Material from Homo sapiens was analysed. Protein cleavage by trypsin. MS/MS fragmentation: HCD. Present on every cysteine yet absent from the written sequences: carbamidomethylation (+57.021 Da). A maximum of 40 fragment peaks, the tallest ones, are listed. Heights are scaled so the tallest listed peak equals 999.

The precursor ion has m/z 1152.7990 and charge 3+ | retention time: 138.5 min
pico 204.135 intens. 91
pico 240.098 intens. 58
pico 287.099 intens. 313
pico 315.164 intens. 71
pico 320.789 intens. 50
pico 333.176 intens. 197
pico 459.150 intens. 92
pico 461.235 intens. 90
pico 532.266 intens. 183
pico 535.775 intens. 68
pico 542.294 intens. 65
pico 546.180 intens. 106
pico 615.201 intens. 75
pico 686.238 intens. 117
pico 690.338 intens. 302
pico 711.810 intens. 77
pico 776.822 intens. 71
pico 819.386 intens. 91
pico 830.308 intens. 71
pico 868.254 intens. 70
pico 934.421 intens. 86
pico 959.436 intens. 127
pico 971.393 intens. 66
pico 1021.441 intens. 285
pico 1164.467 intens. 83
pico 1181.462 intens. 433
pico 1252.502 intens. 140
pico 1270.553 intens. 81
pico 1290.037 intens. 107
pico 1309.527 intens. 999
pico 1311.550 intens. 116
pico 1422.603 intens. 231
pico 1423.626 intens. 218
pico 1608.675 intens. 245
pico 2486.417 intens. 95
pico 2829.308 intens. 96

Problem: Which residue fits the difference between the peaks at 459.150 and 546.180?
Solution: The interval measures 87.030 and matches serine (S), residue mass 87.032.

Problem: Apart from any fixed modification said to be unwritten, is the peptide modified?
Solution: Yes. Modification list: carbamylation on the N-terminus.

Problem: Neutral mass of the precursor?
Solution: (m/z − 1.00728) × 3 = 3455.375 Da.

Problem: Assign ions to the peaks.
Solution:
204.135	y2
287.099	b3
315.164	y3-H2O
333.176	y3
459.150	b5
461.235	y4
532.266	y5
546.180	b6
615.201	b7-H2O
686.238	b8-H2O
690.338	y7
711.810	y14^2
819.386	y8
934.421	y9
1021.441	y10
1164.467	y11-NH3
1181.462	y11
1252.502	y12
1290.037	y24^2
1309.527	y13
1422.603	y14
1608.675	y16

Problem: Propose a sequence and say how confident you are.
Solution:
* (carb)-EGGGDSSASSPTEEEQEQGEIGACSDEGTAQEGK - high

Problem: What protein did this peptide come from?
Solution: MARCKS-related protein (MARCKSL1, P49006), residues 111 to 144.

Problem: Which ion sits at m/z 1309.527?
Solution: The signal at m/z 1309.527 corresponds to y13, namely the last 13 residues (GACSDEGTAQEGK), charge 1+.

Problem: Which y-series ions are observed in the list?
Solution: y2, y3, y4, y5, y7, y8, y9, y10, y11, y12, y13, y14, y16 and y24.

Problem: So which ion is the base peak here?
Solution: The ion at m/z 1309.527 is y13, corresponding to the last 13 residues (GACSDEGTAQEGK), charge 1+.